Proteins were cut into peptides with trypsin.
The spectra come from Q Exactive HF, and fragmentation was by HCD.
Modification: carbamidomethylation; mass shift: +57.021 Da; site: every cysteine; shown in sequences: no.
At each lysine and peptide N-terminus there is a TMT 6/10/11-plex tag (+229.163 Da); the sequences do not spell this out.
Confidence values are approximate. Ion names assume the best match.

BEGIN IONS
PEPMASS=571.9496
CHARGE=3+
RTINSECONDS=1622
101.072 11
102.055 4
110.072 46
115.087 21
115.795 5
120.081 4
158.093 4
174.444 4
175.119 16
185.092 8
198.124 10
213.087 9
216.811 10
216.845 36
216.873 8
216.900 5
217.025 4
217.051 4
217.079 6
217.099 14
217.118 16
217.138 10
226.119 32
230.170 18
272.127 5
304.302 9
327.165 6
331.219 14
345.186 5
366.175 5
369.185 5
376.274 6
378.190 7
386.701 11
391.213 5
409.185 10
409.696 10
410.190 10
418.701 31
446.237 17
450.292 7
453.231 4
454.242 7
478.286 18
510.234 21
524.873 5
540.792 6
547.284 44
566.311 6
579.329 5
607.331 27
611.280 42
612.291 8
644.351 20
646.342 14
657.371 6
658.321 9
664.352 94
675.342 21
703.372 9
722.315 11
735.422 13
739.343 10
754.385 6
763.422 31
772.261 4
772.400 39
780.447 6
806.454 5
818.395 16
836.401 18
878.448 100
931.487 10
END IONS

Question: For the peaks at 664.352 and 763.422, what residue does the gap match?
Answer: Difference 99.070, in line with valine (V) (residue mass 99.068).

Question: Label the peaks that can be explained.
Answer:
101.072  immonium Q
102.055  immonium E
120.081  immonium F
158.093  y1-NH3+
175.119  y1+
185.092  internal-DP-CO
198.124  internal-PQ-CO
213.087  internal-DP
226.119  internal-PQ
230.170  whole tag
272.127  internal-GVD
327.165  internal-PQT
331.219  b1+
386.701  y7-CH4SO++
409.185  y3+
409.696  y7-H2O++
410.190  y7-NH3++
418.701  y7++
446.237  y4-CH4SO+
450.292  a2+
478.286  b2+
510.234  y4+
547.284  y5-CH4SO+
579.329  a3+
607.331  b3+
611.280  y5+
646.342  b4-H2O+
664.352  b4+
675.342  y6-CH4SO+
722.315  y6-NH3+
735.422  a5+
739.343  y6+
763.422  b5+
772.400  y7-CH4SO+
818.395  y7-H2O+
836.401  y7+
878.448  b6+

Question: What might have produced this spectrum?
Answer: TFEGVDPQTTSM[Oxidation]R - confident
Probable co-eluting peptide: TNAQHLDHIMFR (3+), giving y3+ 453.231, y4+ 566.311, y5+ 703.372, y7+ 931.487